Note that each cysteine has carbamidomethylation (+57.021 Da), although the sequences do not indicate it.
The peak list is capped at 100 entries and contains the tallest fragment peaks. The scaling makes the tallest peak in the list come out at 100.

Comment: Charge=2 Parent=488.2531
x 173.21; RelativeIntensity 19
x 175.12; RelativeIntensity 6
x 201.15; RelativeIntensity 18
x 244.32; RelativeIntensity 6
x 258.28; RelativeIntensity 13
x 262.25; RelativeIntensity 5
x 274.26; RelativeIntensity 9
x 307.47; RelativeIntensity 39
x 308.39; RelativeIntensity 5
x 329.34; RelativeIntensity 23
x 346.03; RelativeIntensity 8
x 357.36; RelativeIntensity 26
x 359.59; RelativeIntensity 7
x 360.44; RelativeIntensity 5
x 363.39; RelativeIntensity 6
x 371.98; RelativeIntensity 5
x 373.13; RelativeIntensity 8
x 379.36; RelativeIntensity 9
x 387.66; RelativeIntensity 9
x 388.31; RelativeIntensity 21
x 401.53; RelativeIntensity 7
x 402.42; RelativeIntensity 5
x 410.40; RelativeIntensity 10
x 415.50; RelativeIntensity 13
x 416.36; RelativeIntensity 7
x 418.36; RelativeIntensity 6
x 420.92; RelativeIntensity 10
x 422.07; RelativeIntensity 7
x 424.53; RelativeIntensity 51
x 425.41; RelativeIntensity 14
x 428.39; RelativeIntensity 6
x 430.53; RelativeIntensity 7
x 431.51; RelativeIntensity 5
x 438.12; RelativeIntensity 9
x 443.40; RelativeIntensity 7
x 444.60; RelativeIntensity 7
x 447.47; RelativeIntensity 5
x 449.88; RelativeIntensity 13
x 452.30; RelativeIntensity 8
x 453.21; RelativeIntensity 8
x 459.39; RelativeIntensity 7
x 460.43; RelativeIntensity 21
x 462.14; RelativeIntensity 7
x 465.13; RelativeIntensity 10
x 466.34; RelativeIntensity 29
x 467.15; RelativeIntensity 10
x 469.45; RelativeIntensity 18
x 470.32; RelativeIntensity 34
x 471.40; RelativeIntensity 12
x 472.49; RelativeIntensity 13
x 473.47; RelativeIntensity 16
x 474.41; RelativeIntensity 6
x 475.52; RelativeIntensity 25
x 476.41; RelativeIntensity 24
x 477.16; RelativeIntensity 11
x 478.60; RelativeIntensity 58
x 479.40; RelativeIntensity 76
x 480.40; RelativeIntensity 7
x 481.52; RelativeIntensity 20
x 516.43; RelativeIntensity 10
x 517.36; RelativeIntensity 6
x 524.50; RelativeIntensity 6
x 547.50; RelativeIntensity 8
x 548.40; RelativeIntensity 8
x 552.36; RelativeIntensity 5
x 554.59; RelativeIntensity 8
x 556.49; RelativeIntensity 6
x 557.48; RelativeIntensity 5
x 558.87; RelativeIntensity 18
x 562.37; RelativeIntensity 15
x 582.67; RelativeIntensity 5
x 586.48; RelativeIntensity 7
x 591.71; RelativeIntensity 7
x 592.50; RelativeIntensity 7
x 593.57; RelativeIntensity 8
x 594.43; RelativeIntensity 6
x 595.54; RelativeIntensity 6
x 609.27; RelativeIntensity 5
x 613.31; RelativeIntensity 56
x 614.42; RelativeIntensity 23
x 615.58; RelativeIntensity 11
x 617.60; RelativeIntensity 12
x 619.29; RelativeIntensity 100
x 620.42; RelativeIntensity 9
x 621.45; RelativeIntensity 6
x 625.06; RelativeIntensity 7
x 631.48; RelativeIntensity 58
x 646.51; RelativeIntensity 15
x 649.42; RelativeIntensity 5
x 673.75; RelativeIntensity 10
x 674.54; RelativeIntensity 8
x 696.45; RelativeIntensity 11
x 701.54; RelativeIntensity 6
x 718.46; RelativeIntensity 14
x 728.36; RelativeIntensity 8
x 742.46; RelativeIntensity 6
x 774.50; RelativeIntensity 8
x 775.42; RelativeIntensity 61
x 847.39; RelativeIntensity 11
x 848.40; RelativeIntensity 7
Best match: SLGVGSGWGR
Confidence: 99%
Elemental formula: C42H66N14O13 | Precursor error: -1.8 ppm | Share of listed intensity explained: 28% | Precursor neutral mass: 974.492 Da
Ion assignments: 173.21 a2; 175.12 y1; 201.15 b2; 258.28 b3; 329.34 a4; 357.36 b4; 388.31 y8++; 418.36 y3; 479.40 prec-H2O++; 562.37 y5; 619.29 y6; 620.42 y6 13C; 718.46 y7; 775.42 y8

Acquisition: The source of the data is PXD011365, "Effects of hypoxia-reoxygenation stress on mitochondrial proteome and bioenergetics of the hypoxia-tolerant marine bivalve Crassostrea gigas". Sample species: Magallana gigas. Sample conditions: material: gill mitochondria; extract: phosphoprotein-enriched mitochondrial proteins. Cleavage enzyme: trypsin. Fragment m/z values are accurate only to about 0.5.